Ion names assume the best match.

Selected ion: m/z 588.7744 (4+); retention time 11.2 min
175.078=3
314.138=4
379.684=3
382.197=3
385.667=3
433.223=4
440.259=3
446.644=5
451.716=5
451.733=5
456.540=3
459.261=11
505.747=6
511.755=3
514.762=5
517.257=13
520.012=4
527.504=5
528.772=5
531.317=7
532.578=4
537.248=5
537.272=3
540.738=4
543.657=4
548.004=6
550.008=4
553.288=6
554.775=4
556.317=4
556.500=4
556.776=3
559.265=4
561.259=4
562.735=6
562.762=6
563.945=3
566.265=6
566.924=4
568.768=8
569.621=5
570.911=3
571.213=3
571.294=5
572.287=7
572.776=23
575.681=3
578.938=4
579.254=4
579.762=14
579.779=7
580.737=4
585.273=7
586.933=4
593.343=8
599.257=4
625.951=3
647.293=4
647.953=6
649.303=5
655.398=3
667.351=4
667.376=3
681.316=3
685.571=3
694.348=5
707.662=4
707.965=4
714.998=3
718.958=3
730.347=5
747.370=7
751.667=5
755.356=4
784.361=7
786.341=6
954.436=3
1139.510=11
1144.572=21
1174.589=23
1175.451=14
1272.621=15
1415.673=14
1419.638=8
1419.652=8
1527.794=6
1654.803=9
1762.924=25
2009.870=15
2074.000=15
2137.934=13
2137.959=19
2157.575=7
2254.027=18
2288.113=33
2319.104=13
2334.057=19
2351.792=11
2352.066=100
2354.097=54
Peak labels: 459.261 = y(4), 667.376 = y(6) +HA, 528.772 = y(9)^2 +NKM(ox), 572.287 = y(10)^2 +S, 1272.621 = y(11) +E, 1419.652 = y(12) +M(ox), 2009.870 = y(17), 2137.959 = y(18) +K, 751.667 = y(19)^3 +D, 540.738 = b(9)^2, 707.662 = b(18)^3, 572.776 = parent-CH4SO^4, 2352.066 = parent
Best candidate: VDKANEEFM(ox)ESNKM(ox)HAINGR - 0.90
Elemental formula: C96H154N30O35S2; Mass error: +2.2 ppm; Share of listed intensity explained: 25%; Cleavages seen: 10 of 19; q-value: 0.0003; Source protein: ferroxidase (CP, A0AAA9T0U0); Residues: 935-954; Taxon: Bos taurus; Measured neutral mass: 2351.068 Da; Order not shown by the fragments: A4-F8, N12-M14, H15-A16, I17-N18, G19-R20

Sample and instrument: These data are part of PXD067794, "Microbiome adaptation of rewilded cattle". Source organism: Bos taurus. The proteins had been digested by trypsin. The experiment used timsTOF Pro as its mass spectrometer.